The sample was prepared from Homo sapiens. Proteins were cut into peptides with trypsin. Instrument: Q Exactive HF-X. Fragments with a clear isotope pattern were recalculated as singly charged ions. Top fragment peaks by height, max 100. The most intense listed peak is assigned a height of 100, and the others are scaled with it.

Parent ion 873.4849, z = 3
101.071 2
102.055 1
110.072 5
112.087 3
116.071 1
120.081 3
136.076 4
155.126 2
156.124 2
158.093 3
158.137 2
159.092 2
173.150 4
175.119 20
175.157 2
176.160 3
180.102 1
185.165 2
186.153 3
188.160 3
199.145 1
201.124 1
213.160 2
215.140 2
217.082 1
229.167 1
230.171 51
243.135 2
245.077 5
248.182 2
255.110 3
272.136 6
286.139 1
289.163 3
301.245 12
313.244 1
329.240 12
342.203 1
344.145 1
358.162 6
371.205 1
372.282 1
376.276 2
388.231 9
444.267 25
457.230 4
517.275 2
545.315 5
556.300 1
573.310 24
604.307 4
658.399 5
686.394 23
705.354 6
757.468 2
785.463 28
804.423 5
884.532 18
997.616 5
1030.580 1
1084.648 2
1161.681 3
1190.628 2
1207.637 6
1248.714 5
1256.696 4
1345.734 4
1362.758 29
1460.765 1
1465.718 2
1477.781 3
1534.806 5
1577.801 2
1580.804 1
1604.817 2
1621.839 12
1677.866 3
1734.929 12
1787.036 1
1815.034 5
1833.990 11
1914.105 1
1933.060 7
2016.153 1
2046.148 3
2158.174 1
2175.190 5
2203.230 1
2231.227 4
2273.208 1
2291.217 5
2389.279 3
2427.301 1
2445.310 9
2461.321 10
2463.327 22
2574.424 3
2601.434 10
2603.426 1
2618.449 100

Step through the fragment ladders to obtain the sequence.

Neutral mass 2617.433 Da (precursor m/z 873.4849, 3+).

The y ions, taken from the C-terminus, build up from water plus a proton (19.018):
y1 175.119: +156.101 = R
y2 289.163: +114.044 = N
y3 388.231: +99.068 = V
y4 517.275: +129.044 = E
y5 604.307: +87.032 = S
y6 705.354: +101.047 = T
y7 804.423: +99.069 = V
y8 1161.681: +357.258 = K(+229.16)
y9 1248.714: +87.033 = S
y10 1362.758: +114.044 = N
y11 1477.781: +115.023 = D
y12 1534.806: +57.025 = G
y13 1621.839: +87.033 = S
y14 1734.929: +113.090 = L/I
y15 1833.990: +99.061 = V
y16 1933.060: +99.070 = V
y17 2046.148: +113.088 = L/I
y18 2175.190: +129.042 = E
Last y ion to whole peptide (MH+): 443.25 = perhaps D + V, after taking off the terminal +229.16 (order unknown)

The b series is read from the N-terminus and starts from a proton (1.007):
b1 329.240: +328.233 = V with the terminal +229.16
b2 444.267: +115.027 = D
b3 573.310: +129.043 = E
b4 686.394: +113.084 = L/I
b5 785.463: +99.069 = V
b6 884.532: +99.069 = V
b7 997.616: +113.084 = L/I
b8 1084.648: +87.032 = S
b10 1256.696: +172.048 = perhaps D + G (order unknown)
b(n) 1815.034: +558.338 = an unresolved gap
b(n) 1914.105: +99.071 = V
b(n) 2231.227: +317.122 = perhaps M + W (order unknown)
MH+ - H2O - last b ion: 369.20 = an unresolved gap

The matching peptide is [TMT6plex]-VDEIVVLSGDNSK[TMT6plex]VTSEVNR; 2617.433 Da is its calculated mass. The mass differences alone cannot distinguish L from I.

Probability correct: 99%
Matched peaks: 175.119 -> y(1) | 289.163 -> y(2) | 388.231 -> y(3) | 517.275 -> y(4) | 604.307 -> y(5) | 705.354 -> y(6) | 804.423 -> y(7) | 1161.681 -> y(8) | 1248.714 -> y(9) | 1362.758 -> y(10) | 1477.781 -> y(11) | 1534.806 -> y(12) | 1621.839 -> y(13) | 1734.929 -> y(14) | 1833.990 -> y(15) | 1933.060 -> y(16) | 2046.148 -> y(17) | 2175.190 -> y(18) | 329.240 -> b(1) | 444.267 -> b(2) | 573.310 -> b(3) | 686.394 -> b(4) | 785.463 -> b(5) | 884.532 -> b(6) | 997.616 -> b(7) | 1084.648 -> b(8) | 1256.696 -> b(10) | 1815.034 -> b(13) | 1914.105 -> b(14) | 2231.227 -> b(17) | 158.093 -> y(1)-NH3 | 272.136 -> y(2)-NH3 | 371.205 -> y(3)-NH3 | 1345.734 -> y(10)-NH3 | 1460.765 -> y(11)-NH3 | 1604.817 -> y(13)-NH3 | 2158.174 -> y(18)-NH3 | 2273.208 -> y(19)-NH3 | 2427.301 -> b(19)-NH3 | 301.245 -> a(1) | 545.315 -> a(3) | 658.399 -> a(4) | 757.468 -> a(5) | 1787.036 -> a(13) | 2203.230 -> a(17) | 2618.449 -> p | 185.165 -> int IV-CO | 199.145 -> int VV | 201.124 -> int LS | 213.160 -> int IV | 215.140 -> int EI-CO | 217.082 -> int SE | 243.135 -> int EI | 245.077 -> int DE | 342.203 -> int EIV | 358.162 -> int DEI | 457.230 -> int DEIV | 102.055 -> imm(E) | 112.087 -> imm(R-NH3) | 230.171 -> intact tag